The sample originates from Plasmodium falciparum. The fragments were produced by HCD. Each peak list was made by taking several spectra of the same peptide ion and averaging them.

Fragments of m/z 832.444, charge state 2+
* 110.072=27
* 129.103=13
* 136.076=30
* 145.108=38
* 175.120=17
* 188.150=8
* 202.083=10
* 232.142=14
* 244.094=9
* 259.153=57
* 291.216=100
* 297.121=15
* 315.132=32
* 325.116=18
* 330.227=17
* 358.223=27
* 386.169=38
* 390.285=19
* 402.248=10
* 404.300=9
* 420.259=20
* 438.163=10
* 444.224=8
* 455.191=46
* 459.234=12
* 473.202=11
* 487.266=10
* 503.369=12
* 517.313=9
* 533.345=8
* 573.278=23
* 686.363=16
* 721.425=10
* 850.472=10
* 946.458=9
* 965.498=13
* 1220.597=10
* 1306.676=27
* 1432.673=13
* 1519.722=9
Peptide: [iTRAQ4plex]-NVPMIDESTIEK[iTRAQ4plex]
Estimated probability: 99%
Monoisotopic mass: 1662.8742 Da | Share of listed intensity explained: 42%
Identified fragments: {"145.108": "intact tag", "259.153": "b1", "291.216": "y1", "330.227": "a2", "358.223": "b2", "402.248": "y2-H2O", "420.259": "y2", "533.345": "y3", "721.425": "y5", "850.472": "y6", "965.498": "y7", "1306.676": "y10"}